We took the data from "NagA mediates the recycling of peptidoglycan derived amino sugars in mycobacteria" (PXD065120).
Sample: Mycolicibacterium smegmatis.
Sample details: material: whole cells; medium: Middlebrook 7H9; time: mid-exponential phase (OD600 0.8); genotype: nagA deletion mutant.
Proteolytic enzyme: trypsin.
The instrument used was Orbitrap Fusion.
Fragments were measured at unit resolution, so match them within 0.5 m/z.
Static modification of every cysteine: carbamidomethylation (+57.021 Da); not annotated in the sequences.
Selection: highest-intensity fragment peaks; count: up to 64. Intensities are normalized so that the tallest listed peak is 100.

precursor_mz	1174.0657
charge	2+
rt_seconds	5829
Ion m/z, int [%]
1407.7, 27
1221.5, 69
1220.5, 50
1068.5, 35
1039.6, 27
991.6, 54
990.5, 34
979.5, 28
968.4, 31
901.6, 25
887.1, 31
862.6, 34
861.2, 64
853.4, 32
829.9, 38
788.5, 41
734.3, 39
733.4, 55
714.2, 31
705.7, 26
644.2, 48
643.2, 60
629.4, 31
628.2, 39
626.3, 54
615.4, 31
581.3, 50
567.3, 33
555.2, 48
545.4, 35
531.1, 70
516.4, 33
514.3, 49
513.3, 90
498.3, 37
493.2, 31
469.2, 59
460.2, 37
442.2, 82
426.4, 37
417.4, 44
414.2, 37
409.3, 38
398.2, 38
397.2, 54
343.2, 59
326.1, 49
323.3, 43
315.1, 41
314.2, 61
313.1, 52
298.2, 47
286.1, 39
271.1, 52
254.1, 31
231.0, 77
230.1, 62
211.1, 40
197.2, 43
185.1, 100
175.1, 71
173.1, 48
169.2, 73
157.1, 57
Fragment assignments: 175.1 = y1 +R; 469.2 = y3 +FF; 733.4 = y5 +TY; 990.5 = y7 +EQ; 1220.5 = y9 +TE; 185.1 = b2 +IA; 286.1 = b3 +T; 397.2 = b4-H2O; 555.2 = b6-H2O; 626.3 = b7-H2O; 157.1 = a2 or y1-H2O
Interpretation: IATETGAPVTWTEEQTYFFR (confident)
Chemical formula: C108H155N25O34
Monoisotopic mass: 2346.1168 Da
Precursor mass error: +0.0 ppm
Intensity explained: 21%
Backbone bonds with an ion: 7 of 19
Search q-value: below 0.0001
Species: Mycolicibacterium smegmatis
Order taken from the database: I1-A2, E4-W11, T12-E13, E14-Q15, T16-Y17